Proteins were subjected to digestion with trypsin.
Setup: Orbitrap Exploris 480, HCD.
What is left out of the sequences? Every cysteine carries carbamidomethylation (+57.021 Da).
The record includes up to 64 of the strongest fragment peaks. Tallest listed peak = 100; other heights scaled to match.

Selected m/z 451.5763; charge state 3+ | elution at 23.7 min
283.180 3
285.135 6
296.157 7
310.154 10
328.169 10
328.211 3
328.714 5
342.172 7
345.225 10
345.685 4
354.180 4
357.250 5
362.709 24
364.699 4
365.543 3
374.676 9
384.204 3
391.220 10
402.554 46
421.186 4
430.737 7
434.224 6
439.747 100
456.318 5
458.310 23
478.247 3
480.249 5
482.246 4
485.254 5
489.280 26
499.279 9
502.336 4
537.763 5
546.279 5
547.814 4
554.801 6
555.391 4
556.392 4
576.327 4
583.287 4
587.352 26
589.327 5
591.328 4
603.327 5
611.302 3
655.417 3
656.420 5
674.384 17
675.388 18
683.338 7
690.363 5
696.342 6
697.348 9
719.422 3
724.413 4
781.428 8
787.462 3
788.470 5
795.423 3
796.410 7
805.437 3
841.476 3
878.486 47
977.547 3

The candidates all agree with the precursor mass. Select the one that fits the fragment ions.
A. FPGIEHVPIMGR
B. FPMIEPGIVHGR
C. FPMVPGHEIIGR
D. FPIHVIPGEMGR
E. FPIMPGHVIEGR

FPMVPGHEIIGR, candidate C.

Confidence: almost certain, 99%
Fragment assignments: int PMV at 328.169, y3 at 345.225, y6++ at 362.709, y7++ at 391.220, y11+++ at 402.554, int PGHE at 421.186, y8-H2O++ at 430.737, y8++ at 439.747, y4 at 458.310, int PMVPG at 482.246, y9++ at 489.280, y10++ at 554.801, y5 at 587.352, y11++ at 603.327, b6-H2O at 611.302, y6 at 724.413, y7 at 781.428, y8 at 878.486, y9 at 977.547
Looks chimeric with: FHVTPGGVVVIPK, 3+, precursor 450.60. Ions: b2 at 285.135, y3 at 357.250, b3 at 384.204, y4 at 456.318, b4 at 485.254, y5 at 555.391